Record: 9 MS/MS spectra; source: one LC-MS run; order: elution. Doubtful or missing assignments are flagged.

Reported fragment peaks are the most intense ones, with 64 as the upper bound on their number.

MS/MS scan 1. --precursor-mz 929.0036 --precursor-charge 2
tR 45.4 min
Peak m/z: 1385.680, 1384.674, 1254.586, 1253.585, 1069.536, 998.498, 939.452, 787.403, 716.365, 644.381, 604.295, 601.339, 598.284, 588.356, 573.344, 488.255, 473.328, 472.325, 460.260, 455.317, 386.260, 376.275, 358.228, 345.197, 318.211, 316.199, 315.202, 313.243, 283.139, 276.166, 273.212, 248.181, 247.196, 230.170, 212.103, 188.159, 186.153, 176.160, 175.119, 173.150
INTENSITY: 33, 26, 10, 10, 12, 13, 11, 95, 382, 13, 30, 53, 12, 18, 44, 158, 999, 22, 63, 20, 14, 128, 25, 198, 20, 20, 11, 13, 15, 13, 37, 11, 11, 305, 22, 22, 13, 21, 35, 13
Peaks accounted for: 376.275 is y1; 473.328 is y2; 588.356 is y3; 345.197 is b1; 488.255 is b2; 601.339 is b3; 716.365 is b4; 787.403 is b5; 998.498 is b7; 1069.536 is b8; 1384.674 is b11; 455.317 is y2-H2O; 460.260 is a2; 573.344 is a3; 212.103 is internal PN; 283.139 is internal APN; 598.284 is internal PNASLD; 230.170 is cleaved tag; 1385.680 is b11 iso1
Rank 1: [TMT6plex]-DE[Methyl]IDAPNASLDPK[TMT6plex]
Posterior probability: 0.90
Alternative assignments: none
Mass error: -0.4 ppm
Bond coverage: 10 of 12

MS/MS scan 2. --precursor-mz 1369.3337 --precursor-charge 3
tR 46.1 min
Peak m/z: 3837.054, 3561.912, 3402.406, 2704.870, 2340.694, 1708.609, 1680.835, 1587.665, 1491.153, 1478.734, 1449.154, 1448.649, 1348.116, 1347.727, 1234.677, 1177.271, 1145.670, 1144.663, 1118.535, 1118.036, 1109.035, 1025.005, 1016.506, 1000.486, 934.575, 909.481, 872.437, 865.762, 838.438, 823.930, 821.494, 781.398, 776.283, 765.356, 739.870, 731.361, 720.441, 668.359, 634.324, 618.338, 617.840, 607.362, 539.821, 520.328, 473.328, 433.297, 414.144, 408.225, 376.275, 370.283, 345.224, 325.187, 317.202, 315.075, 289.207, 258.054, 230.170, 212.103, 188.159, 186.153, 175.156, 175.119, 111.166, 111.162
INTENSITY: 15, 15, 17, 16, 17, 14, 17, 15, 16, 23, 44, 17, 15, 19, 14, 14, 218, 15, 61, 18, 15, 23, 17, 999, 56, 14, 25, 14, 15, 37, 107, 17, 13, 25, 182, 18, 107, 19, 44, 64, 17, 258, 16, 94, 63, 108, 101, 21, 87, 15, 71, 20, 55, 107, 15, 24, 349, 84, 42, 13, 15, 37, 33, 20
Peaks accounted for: 376.275 is y1; 433.297 is y2; 520.328 is y3; 607.362 is y4; 720.441 is y5; 821.494 is y6; 934.575 is y7; 1145.670 is y9; 1347.727 is y11; 317.202 is b1; 634.324 is b4; 1234.677 is b7; 617.840 is b7^2; 1478.734 is b9; 739.870 is b9^2; 731.361 is b9-NH3^2; 289.207 is a1; 325.187 is internal PNL; 230.170 is cleaved tag; 618.338 is b7^2 iso1
Rank 1: [TMT6plex]-STSENK[TMT6plex]EEDM[Oxidation]LSGTEADAGC[Carbamidomethyl]GLSDPNLTLSSGK[TMT6plex] picked at isotope +2
Posterior probability: 0.90
Alternative assignments: none
Bond coverage: 13 of 32

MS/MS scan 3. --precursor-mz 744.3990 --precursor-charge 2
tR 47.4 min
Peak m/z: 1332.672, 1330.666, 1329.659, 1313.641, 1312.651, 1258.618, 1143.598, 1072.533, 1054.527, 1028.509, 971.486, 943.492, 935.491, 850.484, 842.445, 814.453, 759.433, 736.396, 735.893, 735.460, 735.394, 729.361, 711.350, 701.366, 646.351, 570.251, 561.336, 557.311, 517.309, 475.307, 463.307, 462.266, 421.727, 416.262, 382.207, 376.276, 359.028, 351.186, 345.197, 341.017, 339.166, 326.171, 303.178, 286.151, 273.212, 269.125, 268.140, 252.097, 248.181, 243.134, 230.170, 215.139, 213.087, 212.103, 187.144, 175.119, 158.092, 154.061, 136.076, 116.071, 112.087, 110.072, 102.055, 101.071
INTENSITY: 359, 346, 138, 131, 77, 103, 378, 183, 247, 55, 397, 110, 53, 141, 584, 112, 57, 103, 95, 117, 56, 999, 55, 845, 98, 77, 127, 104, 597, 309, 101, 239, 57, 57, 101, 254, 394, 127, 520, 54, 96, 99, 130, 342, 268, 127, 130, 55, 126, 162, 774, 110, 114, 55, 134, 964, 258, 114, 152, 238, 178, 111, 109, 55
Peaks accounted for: 175.119 is y1; 303.178 is y2; 416.262 is y3; 517.309 is y4; 646.351 is y5; 759.433 is y6; 1143.598 is y10; 345.197 is b1; 729.361 is b5; 842.445 is b6; 971.486 is b7; 1072.533 is b8; 158.092 is y1-NH3; 286.151 is y2-NH3; 711.350 is b5-H2O; 1054.527 is b8-H2O; 701.366 is a5; 814.453 is a6; 943.492 is a7; 735.394 is p-H2O^2; 187.144 is internal TL-CO; 215.139 is internal TL; 243.134 is internal LE; 101.071 is Imm-Q; 102.055 is Imm-E; 112.087 is Imm-R-NH3; 230.170 is cleaved tag; 735.893 is p-H2O^2 iso1; 736.396 is p-H2O^2 iso2
Rank 1: [TMT6plex]-DSD[Dehydrated]SILETLQR
Posterior probability: 0.65
Alternative assignments: [TMT6plex]-DSDS[Dehydrated]ILETLQR - 0.10; [TMT6plex]-DS[Dehydrated]DSILETLQR - 0.10

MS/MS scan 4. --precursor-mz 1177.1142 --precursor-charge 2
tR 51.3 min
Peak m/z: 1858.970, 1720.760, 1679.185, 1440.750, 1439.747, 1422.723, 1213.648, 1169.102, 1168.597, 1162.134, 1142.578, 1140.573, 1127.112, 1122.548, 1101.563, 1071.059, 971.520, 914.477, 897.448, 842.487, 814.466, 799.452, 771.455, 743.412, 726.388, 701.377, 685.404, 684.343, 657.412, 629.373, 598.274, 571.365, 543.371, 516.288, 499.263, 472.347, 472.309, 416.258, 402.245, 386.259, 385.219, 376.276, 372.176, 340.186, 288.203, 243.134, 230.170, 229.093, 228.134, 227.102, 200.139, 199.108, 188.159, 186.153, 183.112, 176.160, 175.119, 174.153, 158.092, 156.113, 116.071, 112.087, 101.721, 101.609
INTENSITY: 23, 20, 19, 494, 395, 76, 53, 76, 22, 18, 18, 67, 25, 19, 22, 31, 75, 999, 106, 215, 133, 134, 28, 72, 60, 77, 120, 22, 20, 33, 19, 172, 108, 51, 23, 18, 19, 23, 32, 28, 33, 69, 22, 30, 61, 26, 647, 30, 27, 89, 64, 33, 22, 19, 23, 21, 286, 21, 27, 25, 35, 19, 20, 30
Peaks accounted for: 175.119 is y1; 288.203 is y2; 402.245 is y3; 516.288 is y4; 629.373 is y5; 743.412 is y6; 842.487 is y7; 971.520 is y8; 1213.648 is y10; 1439.747 is y12; 571.365 is b2; 685.404 is b3; 799.452 is b4; 914.477 is b5; 1140.573 is b7; 158.092 is y1-NH3; 385.219 is y3-NH3; 499.263 is y4-NH3; 726.388 is y6-NH3; 1422.723 is y12-NH3; 897.448 is b5-NH3; 1122.548 is b7-H2O; 543.371 is a2; 657.412 is a3; 771.455 is a4; 1168.597 is p-NH3^2; 199.108 is internal PE-CO; 200.139 is internal NL-CO; 227.102 is internal PE; 228.134 is internal NL; 229.093 is internal NN; 243.134 is internal EL; 340.186 is internal PEL; 372.176 is internal ELE; 598.274 is internal PELEE; 112.087 is Imm-R-NH3; 230.170 is cleaved tag; 1440.750 is y12 iso1
Rank 1: [TMT6plex]-IK[Succinyl]NNDPELEEVNLNNIR
Posterior probability: 0.90
Alternative assignments: none
Mass error: +0.6 ppm
Bond coverage: 13 of 16

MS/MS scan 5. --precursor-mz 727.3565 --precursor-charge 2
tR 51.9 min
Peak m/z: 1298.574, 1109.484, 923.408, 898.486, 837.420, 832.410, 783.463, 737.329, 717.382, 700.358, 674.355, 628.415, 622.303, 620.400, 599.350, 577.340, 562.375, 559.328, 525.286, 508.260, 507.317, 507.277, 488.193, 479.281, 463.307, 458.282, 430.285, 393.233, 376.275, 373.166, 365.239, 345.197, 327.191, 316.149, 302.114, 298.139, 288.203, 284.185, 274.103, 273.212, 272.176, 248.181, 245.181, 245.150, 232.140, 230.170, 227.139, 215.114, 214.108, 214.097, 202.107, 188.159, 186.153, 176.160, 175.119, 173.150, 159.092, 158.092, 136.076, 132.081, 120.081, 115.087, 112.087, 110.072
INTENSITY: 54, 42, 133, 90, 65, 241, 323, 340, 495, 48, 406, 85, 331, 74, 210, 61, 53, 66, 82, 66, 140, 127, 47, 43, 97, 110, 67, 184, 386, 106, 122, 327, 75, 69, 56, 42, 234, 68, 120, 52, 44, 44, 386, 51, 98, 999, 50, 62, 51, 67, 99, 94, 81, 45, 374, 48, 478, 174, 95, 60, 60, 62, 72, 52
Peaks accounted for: 175.119 is y1; 232.140 is y2; 717.382 is y5; 832.410 is y6; 393.233 is b1; 507.277 is b2; 622.303 is b3; 737.329 is b4; 923.408 is b5; 1109.484 is b6; 158.092 is y1-NH3; 215.114 is y2-NH3; 700.358 is y5-NH3; 365.239 is a1; 479.281 is a2; 488.193 is internal DWW; 112.087 is Imm-R-NH3; 136.076 is Imm-Y; 159.092 is Imm-W; 230.170 is cleaved tag
Rank 1: [TMT6plex]-YNN[Deamidated]DWWIGR
Posterior probability: 0.95
Alternative assignments: [TMT6plex]-YN[Deamidated]NDWWIGR - 0.05
Mass error: -0.3 ppm
Bond coverage: 8 of 8

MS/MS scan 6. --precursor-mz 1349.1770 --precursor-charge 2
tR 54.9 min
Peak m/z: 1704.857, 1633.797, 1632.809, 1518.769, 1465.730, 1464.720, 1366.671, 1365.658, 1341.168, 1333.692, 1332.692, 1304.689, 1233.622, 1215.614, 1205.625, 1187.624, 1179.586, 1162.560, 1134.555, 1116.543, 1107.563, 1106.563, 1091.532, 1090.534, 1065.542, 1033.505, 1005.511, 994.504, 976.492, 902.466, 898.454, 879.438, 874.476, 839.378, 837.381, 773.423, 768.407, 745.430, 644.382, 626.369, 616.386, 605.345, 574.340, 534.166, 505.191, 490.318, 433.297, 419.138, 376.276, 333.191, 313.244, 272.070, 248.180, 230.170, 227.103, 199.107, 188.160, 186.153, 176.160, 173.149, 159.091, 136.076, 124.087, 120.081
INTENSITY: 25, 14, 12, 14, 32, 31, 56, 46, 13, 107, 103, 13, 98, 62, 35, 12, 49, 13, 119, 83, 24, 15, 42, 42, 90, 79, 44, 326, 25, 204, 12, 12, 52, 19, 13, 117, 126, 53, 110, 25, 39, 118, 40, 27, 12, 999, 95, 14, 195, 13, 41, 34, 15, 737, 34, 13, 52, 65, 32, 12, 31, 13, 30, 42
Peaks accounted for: 376.276 is y1; 433.297 is y2; 490.318 is y3; 605.345 is y4; 768.407 is y5; 994.504 is y7; 1065.542 is y8; 1179.586 is y9; 1365.658 is y10; 1464.720 is y11; 898.454 is y14^2; 644.382 is b3; 773.423 is b4; 902.466 is b5; 1033.505 is b6; 1134.555 is b7; 1233.622 is b8; 1332.692 is b9; 1518.769 is b10; 1632.809 is b11; 879.438 is y6-H2O; 976.492 is y7-H2O; 1162.560 is y9-NH3; 626.369 is b3-H2O; 1116.543 is b7-H2O; 1215.614 is b8-H2O; 616.386 is a3; 745.430 is a4; 874.476 is a5; 1005.511 is a6; 1106.563 is a7; 1205.625 is a8; 1304.689 is a9; 199.107 is internal PE-CO; 227.103 is internal PE; 505.191 is internal PEYD; 136.076 is Imm-Y; 159.091 is Imm-W; 230.170 is cleaved tag; 1333.692 is b9 iso1; 1366.671 is y10 iso1; 1465.730 is y11 iso1
Rank 1: [TMT6plex]-VSK[Succinyl]EEMTVVWNAPEYDGGK[TMT6plex]
Posterior probability: 0.90
Alternative assignments: none
Mass error: -0.5 ppm
Bond coverage: 15 of 18

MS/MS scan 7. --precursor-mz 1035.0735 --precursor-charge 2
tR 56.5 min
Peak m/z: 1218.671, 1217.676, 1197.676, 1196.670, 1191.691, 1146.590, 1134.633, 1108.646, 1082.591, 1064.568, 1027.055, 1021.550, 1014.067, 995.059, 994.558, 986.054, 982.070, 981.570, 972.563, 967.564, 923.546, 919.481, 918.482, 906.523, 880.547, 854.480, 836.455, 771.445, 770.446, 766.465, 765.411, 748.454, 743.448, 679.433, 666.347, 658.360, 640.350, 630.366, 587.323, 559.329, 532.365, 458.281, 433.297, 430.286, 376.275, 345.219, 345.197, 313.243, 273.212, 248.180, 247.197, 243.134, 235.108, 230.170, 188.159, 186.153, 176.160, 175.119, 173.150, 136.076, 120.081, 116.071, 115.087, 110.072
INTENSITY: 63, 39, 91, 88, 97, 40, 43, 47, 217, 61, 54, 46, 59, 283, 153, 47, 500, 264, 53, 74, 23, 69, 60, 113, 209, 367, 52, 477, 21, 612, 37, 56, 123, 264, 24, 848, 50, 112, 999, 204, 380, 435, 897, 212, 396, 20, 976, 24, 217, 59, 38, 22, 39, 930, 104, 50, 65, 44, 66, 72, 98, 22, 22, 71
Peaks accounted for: 376.275 is y1; 433.297 is y2; 532.365 is y3; 679.433 is y4; 766.465 is y5; 345.197 is b1; 458.281 is b2; 587.323 is b3; 658.360 is b4; 771.445 is b5; 918.482 is b6; 1146.590 is b8; 748.454 is y5-H2O; 640.350 is b4-H2O; 854.480 is b6-CH4SO; 967.564 is b7-CH4SO; 1082.591 is b8-CH4SO; 430.286 is a2; 559.329 is a3; 630.366 is a4; 743.448 is a5; 235.108 is internal SF; 243.134 is internal LE; 120.081 is Imm-F; 230.170 is cleaved tag; 919.481 is b6 iso1
Rank 1: [TMT6plex]-DLEALM[Oxidation]LDRSFVGK[TMT6plex] picked at isotope +1
Posterior probability: 0.90
Alternative assignments: none
Bond coverage: 12 of 13

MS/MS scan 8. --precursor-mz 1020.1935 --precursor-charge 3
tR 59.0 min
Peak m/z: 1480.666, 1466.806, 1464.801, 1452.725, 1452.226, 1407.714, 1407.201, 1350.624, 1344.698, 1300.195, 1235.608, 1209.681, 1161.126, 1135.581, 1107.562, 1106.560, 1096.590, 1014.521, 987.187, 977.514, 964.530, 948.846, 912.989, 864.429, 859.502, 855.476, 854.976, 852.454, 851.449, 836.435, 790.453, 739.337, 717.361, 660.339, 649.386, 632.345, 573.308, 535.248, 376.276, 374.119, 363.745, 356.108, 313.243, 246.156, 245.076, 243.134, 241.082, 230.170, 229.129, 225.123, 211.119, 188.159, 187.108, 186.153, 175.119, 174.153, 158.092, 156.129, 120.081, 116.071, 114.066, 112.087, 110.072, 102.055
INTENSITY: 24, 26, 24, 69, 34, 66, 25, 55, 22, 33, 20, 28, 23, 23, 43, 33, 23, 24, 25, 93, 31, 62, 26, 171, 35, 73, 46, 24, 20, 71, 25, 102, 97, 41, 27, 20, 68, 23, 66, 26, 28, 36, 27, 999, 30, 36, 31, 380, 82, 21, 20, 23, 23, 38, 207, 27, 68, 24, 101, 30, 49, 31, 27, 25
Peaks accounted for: 175.119 is y1; 246.156 is y2; 535.248 is y5; 739.337 is y7; 1096.590 is y8; 1209.681 is y9; 1466.806 is y12; 790.453 is y13^2; 854.976 is y14^2; 573.308 is b2; 660.339 is b3; 717.361 is b4; 864.429 is b5; 977.514 is b6; 1106.560 is b7; 1235.608 is b8; 1350.624 is b9; 1407.201 is b21^2; 158.092 is y1-NH3; 229.129 is y2-NH3; 632.345 is a3; 836.435 is a5; 1014.521 is p-NH3^3; 225.123 is internal IE-H2O; 243.134 is internal IE; 245.076 is internal ED; 356.108 is internal EED-H2O; 374.119 is internal EED; 649.386 is internal K[TMT6plex]GFS; 102.055 is Imm-E; 112.087 is Imm-R-NH3; 120.081 is Imm-F; 230.170 is cleaved tag; 855.476 is y14^2 iso1; 1107.562 is b7 iso1; 1407.714 is b21^2 iso1
Rank 1: [TMT6plex]-DK[Succinyl]SGFIEEDELGSILK[TMT6plex]GFSSDAR
Posterior probability: 0.90
Alternative assignments: none
Mass error: +1.3 ppm
Bond coverage: 16 of 22

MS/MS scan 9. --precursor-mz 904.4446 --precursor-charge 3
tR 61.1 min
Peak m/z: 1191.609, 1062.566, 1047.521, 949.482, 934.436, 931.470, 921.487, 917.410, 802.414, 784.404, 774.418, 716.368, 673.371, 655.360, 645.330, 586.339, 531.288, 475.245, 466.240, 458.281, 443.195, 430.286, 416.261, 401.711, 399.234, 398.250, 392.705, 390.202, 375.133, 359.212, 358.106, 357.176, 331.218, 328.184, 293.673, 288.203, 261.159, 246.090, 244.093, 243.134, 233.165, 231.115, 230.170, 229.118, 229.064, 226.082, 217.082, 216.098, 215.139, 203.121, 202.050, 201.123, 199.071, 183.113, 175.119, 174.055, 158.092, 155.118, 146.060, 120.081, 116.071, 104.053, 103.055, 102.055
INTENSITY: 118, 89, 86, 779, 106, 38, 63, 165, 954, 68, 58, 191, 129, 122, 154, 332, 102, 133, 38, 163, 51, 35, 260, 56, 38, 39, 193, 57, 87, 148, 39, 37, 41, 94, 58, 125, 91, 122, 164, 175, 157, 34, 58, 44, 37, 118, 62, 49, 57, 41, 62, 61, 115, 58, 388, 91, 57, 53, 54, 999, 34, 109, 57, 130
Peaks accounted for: 175.119 is y1; 288.203 is y2; 416.261 is y3; 531.288 is y4; 645.330 is y5; 716.368 is y6; 934.436 is y7; 1047.521 is y8; 359.212 is b1; 458.281 is b2; 586.339 is b3; 673.371 is b4; 802.414 is b5; 949.482 is b6; 1062.566 is b7; 1191.609 is b8; 158.092 is y1-NH3; 398.250 is y3-H2O; 399.234 is y3-NH3; 917.410 is y7-NH3; 655.360 is b4-H2O; 784.404 is b5-H2O; 931.470 is b6-H2O; 331.218 is a1; 430.286 is a2; 774.418 is a5; 921.487 is a6; 199.071 is internal SE-H2O; 201.123 is internal EV-CO; 203.121 is internal VM-CO; 215.139 is internal IE-CO; 216.098 is internal QS; 217.082 is internal SE; 226.082 is internal NE-H2O; 229.118 is internal EV; 231.115 is internal VM; 233.165 is internal FI-CO; 243.134 is internal IE; 244.093 is internal NE; 246.090 is internal MN; 261.159 is internal FI; 357.176 is internal NEI; 375.133 is internal MNE; 390.202 is internal EFI; 102.055 is Imm-E; 104.053 is Imm-M; 120.081 is Imm-F; 230.170 is cleaved tag
Rank 1: [TMT6plex]-EVQSEFIEVMNEIW[Dioxidation]ANDQIR
Posterior probability: 0.90
Alternative assignments: none
Mass error: +0.3 ppm
Bond coverage: 16 of 19

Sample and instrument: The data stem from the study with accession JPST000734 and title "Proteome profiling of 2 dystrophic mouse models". The material is from Mus musculus. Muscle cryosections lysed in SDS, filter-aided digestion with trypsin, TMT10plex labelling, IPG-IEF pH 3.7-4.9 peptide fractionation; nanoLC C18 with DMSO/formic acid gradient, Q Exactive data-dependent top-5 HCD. Recorded for this sample: strain: C57BL/6 background; material: tibialis anterior muscle; health: mixed: healthy and Duchenne muscular dystrophy models; time: 16 weeks of age; multiplexed genotypes: wild type, mdx, mdx52 (3 mice each); fraction: IEF fraction 10. Digestion of the proteins employed trypsin. Mass spectrometer: Q Exactive. Fragmentation method: HCD.